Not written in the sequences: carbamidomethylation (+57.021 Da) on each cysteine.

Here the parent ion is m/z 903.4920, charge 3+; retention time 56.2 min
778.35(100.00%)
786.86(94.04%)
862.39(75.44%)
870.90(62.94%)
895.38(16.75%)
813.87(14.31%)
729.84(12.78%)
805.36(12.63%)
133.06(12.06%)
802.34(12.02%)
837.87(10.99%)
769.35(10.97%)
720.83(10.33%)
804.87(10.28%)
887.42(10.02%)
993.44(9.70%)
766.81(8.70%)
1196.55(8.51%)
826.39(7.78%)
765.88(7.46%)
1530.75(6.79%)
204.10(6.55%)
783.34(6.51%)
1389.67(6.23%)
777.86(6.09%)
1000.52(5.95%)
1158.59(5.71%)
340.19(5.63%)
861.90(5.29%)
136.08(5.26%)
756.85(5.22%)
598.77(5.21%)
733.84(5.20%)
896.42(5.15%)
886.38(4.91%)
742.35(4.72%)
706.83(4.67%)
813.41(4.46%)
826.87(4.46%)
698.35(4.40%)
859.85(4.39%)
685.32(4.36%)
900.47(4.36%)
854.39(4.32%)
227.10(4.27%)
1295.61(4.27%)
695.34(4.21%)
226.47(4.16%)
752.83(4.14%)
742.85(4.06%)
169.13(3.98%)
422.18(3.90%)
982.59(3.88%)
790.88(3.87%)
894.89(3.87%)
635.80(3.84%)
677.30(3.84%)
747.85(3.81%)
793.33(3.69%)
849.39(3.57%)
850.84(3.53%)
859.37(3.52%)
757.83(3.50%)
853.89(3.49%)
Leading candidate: VVVTATQLGIPVPGFASALSYYDALR (0.60)
Peaks accounted for:
immonium Y 136.08
y14++ 765.88
y7+ 887.42
b10+ 982.59
y8+ 1000.52
y10+ 1158.59
y14+ 1530.75

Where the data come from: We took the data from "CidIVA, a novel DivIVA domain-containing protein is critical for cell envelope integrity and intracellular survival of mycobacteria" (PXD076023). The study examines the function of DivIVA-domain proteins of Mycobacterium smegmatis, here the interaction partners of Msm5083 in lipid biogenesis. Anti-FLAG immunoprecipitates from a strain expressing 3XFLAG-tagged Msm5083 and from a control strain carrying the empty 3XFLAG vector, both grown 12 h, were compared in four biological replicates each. The sample: organism: Mycobacterium smegmatis; material: cell lysate immunoprecipitate; treatment: anti-FLAG pull-down; time: 12 h growth. Digest: trypsin. The peptide ions were fragmented by HCD; the mass spectrometer was orbitrap.